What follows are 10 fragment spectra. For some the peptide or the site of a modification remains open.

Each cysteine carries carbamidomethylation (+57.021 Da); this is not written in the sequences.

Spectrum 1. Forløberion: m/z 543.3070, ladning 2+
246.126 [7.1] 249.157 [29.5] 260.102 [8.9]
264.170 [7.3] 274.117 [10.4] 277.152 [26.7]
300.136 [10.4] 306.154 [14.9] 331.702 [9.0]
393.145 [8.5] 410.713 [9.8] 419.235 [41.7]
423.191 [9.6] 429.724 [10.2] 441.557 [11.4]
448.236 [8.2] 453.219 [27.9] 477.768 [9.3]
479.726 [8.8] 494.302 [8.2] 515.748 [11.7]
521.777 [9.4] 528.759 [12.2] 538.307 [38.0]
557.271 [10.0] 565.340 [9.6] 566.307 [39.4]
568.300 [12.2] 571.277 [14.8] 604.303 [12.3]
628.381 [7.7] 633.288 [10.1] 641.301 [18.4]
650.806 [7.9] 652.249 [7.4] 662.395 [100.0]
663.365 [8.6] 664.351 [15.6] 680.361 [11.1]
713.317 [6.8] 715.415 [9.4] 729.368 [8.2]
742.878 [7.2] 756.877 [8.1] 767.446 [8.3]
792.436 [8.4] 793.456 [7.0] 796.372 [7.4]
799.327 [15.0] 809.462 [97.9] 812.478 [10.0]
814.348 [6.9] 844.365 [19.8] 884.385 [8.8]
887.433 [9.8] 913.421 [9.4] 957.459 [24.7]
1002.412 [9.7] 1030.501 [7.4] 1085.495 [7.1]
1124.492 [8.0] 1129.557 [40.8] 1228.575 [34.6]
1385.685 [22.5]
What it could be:
1. YIFPAHLPK (0.99)
Intensity explained: 37%; Species: Mus musculus
Fragment ions: 494.302 (y4) | 565.340 (y5) | 662.395 (y6) | 331.702 (y6^2) | 809.462 (y7) | 277.152 (b2) | 729.368 (b6) | 792.436 (y7-NH3) | 249.157 (a2) | 306.154 (PAH internal) | 419.235 (PAHL internal) | 453.219 (FPAH internal)

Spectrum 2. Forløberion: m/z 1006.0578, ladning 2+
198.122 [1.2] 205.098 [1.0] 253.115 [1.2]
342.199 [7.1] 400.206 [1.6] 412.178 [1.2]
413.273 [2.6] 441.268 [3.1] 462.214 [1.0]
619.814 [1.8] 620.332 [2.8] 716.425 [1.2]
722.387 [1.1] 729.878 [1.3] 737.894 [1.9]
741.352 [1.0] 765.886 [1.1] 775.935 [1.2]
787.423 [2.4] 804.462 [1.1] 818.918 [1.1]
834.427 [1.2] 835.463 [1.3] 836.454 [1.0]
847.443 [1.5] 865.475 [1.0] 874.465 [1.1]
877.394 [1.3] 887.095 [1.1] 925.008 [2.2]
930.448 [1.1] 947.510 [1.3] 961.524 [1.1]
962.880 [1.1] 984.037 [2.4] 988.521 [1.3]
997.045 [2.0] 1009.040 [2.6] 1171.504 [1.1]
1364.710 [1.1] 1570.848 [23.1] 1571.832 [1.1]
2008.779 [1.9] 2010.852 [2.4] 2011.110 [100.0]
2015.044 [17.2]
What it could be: no reliable match

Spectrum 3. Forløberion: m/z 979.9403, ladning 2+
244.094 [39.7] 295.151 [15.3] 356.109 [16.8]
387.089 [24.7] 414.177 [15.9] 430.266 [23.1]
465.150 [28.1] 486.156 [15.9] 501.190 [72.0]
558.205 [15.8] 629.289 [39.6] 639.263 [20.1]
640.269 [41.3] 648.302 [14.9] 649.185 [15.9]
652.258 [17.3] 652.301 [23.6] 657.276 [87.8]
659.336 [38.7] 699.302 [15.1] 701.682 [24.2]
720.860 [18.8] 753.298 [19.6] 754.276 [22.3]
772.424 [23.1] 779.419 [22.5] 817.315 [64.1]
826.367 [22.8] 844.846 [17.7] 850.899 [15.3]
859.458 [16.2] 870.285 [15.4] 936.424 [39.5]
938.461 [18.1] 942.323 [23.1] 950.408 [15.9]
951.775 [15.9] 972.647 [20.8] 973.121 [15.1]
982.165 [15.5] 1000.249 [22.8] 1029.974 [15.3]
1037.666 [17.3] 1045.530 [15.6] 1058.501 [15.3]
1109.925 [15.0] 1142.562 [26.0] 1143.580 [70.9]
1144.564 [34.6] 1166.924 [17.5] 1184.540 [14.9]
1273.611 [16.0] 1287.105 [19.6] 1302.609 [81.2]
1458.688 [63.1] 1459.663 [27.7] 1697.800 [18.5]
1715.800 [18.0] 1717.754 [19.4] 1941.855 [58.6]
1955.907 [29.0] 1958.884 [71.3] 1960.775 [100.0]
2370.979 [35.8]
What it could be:
1. N[Deamidated]QQEGVCPEGSIDNSPVK (0.90)
2. NQ[Deamidated]QEGVCPEGSIDNSPVK (0.05)
Intensity explained: 42%; Species: Mus musculus
Fragment ions for the first candidate: 430.266 (y4) | 659.336 (y6) | 772.424 (y7) | 859.458 (y8) | 1045.530 (y10) | 1142.562 (y11) | 1302.609 (y12) | 1458.688 (y14) | 1715.800 (y16) | 244.094 (b2) | 501.190 (b4) | 558.205 (b5) | 657.276 (b6) | 817.315 (b7) | 1697.800 (y16-H2O) | 639.263 (b6-H2O) | 640.269 (b6-NH3) | 629.289 (a6) | 1958.884 (precursor)

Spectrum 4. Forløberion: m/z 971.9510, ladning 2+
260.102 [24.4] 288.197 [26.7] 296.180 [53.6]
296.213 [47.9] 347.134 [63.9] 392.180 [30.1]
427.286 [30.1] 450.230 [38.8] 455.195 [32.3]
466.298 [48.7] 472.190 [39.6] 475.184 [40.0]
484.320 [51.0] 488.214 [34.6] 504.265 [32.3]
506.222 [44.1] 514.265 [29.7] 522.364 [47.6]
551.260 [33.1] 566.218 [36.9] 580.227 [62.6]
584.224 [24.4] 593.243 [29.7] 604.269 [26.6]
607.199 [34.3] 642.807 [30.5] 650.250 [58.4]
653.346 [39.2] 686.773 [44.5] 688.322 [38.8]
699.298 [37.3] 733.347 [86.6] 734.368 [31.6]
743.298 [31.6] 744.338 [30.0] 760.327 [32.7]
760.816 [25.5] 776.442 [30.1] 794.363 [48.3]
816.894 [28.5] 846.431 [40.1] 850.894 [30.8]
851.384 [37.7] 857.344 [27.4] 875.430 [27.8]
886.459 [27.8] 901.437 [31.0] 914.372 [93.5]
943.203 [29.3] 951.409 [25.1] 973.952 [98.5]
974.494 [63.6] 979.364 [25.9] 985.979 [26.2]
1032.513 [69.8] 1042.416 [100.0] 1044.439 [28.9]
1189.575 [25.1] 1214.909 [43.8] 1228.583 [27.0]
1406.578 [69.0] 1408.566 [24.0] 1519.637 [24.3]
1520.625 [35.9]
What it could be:
1. MQEVYNFNAINN[Deamidated]SEIR (0.25)
2. MQEVYNFNAIN[Deamidated]NSEIR (0.25)
Fragment ions for the first candidate: 733.347 (y6) | 846.431 (y7) | 260.102 (b2) | 488.214 (b4) | 450.230 (y8-H2O^2)

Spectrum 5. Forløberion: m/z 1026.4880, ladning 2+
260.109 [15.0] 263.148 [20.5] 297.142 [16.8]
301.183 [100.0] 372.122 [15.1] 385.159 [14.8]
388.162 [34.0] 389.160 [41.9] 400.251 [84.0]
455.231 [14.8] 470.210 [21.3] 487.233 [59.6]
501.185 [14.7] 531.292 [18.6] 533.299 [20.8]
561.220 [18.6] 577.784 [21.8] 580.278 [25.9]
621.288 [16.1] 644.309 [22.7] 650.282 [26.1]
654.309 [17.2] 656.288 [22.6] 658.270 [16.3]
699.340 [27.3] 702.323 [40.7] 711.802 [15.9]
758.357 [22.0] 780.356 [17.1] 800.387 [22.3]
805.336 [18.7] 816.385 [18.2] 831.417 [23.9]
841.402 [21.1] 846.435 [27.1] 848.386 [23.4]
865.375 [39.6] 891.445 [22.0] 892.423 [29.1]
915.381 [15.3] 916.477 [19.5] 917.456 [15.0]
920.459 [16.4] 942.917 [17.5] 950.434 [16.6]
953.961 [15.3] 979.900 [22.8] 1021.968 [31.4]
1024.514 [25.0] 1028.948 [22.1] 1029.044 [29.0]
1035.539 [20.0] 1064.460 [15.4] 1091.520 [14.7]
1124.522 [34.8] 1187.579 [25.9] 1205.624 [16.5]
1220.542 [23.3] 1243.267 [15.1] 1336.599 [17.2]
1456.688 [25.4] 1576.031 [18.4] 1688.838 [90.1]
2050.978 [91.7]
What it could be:
1. GAMQVSQYGDLANWMVPGK (0.99)
Intensity explained: 28%
Fragment ions: 301.183 (y3) | 400.251 (y4) | 531.292 (y5) | 831.417 (y7) | 1187.579 (y11) | 260.109 (b3) | 388.162 (b4) | 487.233 (b5) | 702.323 (b7) | 865.375 (b8) | 953.961 (y17-NH3^2) | 470.210 (b5-NH3)

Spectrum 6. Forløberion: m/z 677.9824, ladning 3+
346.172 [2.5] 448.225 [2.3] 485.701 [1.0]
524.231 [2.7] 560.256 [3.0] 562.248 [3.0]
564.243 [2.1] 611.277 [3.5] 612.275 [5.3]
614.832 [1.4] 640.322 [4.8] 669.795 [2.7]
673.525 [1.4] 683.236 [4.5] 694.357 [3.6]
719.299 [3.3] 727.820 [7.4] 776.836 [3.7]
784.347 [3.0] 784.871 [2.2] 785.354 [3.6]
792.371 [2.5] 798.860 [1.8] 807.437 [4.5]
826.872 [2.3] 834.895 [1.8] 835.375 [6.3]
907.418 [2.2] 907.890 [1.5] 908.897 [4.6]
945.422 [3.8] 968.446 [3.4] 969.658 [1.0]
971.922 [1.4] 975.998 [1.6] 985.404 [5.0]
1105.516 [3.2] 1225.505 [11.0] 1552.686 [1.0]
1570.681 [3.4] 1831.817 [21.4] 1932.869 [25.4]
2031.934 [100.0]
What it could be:
1. VTYVDFLAYDILDQYR with a calcium ion in place of two protons (+37.947 Da); the site is not settled (0.40)
Fragment ions: 694.357 (y5) | 807.437 (y6) | 562.248 (y8^2) | 785.354 (y12^2) | 834.895 (y13^2) | 1831.817 (y14) | 611.277 (y14^3) | 1932.869 (y15) | 1225.505 (b10) | 564.243 (y4-NH3) | 1552.686 (y12-NH3) | 776.836 (y12-NH3^2) | 907.418 (y14-H2O^2) | 907.890 (y14-NH3^2) | 346.172 (b3-H2O) | 2031.934 (precursor)

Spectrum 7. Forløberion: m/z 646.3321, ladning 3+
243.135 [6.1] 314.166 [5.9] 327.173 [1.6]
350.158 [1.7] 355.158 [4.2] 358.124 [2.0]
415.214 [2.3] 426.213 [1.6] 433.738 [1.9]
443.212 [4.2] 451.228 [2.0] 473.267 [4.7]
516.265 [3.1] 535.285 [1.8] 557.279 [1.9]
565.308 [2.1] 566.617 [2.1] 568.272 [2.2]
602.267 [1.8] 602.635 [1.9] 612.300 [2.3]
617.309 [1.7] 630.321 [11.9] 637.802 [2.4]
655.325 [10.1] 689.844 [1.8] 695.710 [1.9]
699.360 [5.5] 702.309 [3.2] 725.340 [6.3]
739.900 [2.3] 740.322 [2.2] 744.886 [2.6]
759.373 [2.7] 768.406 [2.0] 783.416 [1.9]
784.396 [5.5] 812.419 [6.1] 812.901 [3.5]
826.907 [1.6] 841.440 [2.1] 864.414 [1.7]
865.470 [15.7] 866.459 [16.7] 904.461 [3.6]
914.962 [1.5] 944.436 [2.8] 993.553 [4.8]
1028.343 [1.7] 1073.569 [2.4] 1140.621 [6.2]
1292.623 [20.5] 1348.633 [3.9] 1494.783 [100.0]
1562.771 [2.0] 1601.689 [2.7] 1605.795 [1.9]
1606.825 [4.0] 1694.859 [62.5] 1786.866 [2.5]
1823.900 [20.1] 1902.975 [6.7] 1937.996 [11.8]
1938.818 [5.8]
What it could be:
1. LEAEPQEFKPIGTAHNR (0.99)
Intensity explained: 64%; Species: Mus musculus
Fragment ions: 426.213 (y3) | 655.325 (y6) | 768.406 (y7) | 865.470 (y8) | 993.553 (y9) | 1140.621 (y10) | 699.360 (y12^2) | 1494.783 (y13) | 812.419 (y14^2) | 1694.859 (y15) | 1823.900 (y16) | 243.135 (b2) | 314.166 (b3) | 443.212 (b4) | 944.436 (b8) | 1605.795 (y14-H2O) | 1606.825 (y14-NH3) | 415.214 (a4) | 355.158 (EPQ internal) | 630.321 (PQEFK internal)

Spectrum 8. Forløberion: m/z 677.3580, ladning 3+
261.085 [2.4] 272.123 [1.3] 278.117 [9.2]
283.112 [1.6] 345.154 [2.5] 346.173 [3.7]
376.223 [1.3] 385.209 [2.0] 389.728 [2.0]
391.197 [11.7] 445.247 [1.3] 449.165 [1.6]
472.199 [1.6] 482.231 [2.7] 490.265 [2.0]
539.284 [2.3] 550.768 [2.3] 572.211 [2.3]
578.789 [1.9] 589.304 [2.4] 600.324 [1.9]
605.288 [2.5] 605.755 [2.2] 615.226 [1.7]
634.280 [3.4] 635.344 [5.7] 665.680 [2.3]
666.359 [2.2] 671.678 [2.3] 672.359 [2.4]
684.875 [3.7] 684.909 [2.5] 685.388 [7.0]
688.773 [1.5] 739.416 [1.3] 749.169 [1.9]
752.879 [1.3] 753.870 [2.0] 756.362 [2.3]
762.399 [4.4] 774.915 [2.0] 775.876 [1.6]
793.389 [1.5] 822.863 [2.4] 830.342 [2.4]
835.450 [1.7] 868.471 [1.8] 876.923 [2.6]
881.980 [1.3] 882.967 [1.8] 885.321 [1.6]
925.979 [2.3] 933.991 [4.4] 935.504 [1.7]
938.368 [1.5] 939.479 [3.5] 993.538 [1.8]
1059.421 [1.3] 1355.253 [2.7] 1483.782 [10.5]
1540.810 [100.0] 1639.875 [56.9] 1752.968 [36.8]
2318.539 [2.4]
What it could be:
1. YNLVGDVAERPGVVTGLDR (0.90)
Intensity explained: 72%; Species: Mus musculus
Fragment ions: 635.344 (y12^2) | 684.875 (y13^2) | 1483.782 (y14) | 1540.810 (y15) | 1639.875 (y16) | 1752.968 (y17) | 933.991 (y18^2) | 278.117 (b2) | 391.197 (b3) | 490.265 (b4) | 762.399 (y15-NH3^2) | 868.471 (y17-NH3^2) | 261.085 (b2-NH3) | 550.768 (b10-NH3^2) | 671.678 (precursor-NH3^3) | 272.123 (VGD internal) | 385.209 (LVGD internal)

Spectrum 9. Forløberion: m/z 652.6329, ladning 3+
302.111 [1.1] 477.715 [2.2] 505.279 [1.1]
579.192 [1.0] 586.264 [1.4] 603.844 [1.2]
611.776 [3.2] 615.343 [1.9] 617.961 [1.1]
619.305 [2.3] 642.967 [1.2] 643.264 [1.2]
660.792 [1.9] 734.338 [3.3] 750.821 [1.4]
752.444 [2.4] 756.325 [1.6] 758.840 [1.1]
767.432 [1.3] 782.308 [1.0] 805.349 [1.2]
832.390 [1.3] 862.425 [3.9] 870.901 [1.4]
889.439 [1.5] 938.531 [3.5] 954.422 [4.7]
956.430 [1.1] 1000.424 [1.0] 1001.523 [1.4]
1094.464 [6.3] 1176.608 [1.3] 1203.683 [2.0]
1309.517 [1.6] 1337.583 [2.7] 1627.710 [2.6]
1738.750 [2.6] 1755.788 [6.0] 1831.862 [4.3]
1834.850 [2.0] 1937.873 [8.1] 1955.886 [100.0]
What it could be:
1. SIQEIQELDKDDESLR and a calcium ion in place of two protons (+37.947 Da), position not fixed by the fragments (0.40)
Fragment ions: 619.305 (y5) | 734.338 (y6) | 862.425 (y7) | 1627.710 (y13) | 1755.788 (y14) | 1094.464 (b9) | 611.776 (b10^2) | 1337.583 (b11) | 805.349 (y13-H2O^2) | 1738.750 (y14-NH3) | 660.792 (b11-NH3^2) | 1955.886 (precursor)

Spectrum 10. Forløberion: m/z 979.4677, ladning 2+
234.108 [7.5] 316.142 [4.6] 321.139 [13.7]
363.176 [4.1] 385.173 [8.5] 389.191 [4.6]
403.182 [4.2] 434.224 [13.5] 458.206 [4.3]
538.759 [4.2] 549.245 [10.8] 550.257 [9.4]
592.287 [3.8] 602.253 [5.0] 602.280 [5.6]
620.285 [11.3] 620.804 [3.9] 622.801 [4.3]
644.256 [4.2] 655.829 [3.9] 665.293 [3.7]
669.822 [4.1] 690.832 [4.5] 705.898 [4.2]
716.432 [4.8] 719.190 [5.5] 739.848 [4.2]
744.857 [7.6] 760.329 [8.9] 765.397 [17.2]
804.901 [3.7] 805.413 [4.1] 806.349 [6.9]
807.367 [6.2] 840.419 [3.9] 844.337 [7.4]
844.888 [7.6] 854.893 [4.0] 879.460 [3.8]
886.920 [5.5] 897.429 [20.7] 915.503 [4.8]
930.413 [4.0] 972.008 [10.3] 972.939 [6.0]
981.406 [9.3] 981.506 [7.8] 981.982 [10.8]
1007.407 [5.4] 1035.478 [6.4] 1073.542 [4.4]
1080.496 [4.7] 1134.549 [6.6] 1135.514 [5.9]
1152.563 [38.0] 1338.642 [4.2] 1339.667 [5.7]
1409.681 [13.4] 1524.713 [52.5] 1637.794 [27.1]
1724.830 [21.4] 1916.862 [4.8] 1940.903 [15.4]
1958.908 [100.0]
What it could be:
1. AVTLHDQGTTQWADLSSQ (0.90)
Intensity explained: 44%; Species: Mus musculus
Fragment ions: 234.108 (y2) | 321.139 (y3) | 434.224 (y4) | 549.245 (y5) | 620.285 (y6) | 1035.478 (y9) | 765.397 (b7) | 1152.563 (b11) | 1338.642 (b12) | 669.822 (b12^2) | 1409.681 (b13) | 1524.713 (b14) | 1637.794 (b15) | 1724.830 (b16) | 602.280 (y6-H2O) | 1134.549 (b11-H2O) | 897.429 (b17-H2O^2) | 403.182 (DLSS internal)

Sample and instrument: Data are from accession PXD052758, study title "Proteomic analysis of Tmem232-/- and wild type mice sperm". The origin of the sample is Mus musculus. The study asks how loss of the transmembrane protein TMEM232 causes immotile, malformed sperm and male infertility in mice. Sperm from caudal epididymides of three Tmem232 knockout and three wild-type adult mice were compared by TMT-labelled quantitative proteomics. Protease: trypsin. Measurements were performed with timsTOF Pro as the instrument. Fragment m/z values are singly charged equivalents where a charge could be assigned, and as recorded otherwise.